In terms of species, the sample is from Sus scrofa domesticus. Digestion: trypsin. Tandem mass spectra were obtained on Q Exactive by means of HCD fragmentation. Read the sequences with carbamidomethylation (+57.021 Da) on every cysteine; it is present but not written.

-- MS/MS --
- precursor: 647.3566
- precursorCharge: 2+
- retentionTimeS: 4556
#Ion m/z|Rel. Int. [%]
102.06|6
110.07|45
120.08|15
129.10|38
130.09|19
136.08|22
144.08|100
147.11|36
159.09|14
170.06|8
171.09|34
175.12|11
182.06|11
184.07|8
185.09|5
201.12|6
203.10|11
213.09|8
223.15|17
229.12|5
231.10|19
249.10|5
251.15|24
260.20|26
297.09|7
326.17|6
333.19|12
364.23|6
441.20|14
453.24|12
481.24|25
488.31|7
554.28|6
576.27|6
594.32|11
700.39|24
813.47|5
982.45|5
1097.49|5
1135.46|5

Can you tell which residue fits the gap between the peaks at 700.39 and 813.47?
gap=113.08; residue=leucine or isoleucine (L/I); residue mass=113.08

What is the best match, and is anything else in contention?
TELHIPDLDLK (99%)

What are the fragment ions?
y1	147.11
y2	260.20
y4	488.31
y6	700.39
y7	813.47
b2	231.10
b4	481.24
b5	594.32
y1-18	129.10
y1-17	130.09
b2-18	213.09
b3-18	326.17
a2	203.10
a4	453.24
LHI internal	364.23
PDLD internal	441.20
PDLDL internal	554.28
Imm-E	102.06
Imm-H	110.07

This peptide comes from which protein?
Basigin (BSG, A0A0B8RT65), residues 167 to 177.

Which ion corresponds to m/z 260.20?
m/z 260.20 = y2; the last 2 residues (LK), charge 1+.

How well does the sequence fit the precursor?
Error in ppm: +0.8 (calculated m/z 647.3561).

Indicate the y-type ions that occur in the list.
y1, y2, y4, y6 and y7.